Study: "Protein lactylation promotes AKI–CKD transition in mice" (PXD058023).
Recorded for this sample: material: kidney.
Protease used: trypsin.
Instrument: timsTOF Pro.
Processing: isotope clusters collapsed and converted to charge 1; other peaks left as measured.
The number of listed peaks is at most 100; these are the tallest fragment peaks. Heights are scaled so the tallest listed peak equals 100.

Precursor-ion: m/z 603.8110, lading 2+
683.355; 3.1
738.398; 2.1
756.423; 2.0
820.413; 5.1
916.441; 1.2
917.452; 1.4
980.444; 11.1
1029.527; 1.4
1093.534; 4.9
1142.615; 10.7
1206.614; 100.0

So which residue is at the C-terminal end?
Arginine, R.

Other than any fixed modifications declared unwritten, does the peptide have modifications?
Yes. Modification(s): carbamidomethylation on C3, hydroxyisobutyrylation on K5 and oxidation on M7.

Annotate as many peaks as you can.
y4 683.355; y5 820.413; y6 980.444; y7 1093.534; b5 738.398; y6-CH4SO 916.441; y7-CH4SO 1029.527; precursor 1206.614

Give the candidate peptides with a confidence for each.
* ILC(cam)HK(hib)FM(ox)R (90%)

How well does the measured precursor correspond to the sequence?
Referenced to the computed m/z of 603.8097, the error is +2.1 ppm.

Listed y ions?
y4, y5, y6 and y7.

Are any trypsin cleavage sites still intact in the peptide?
There are none.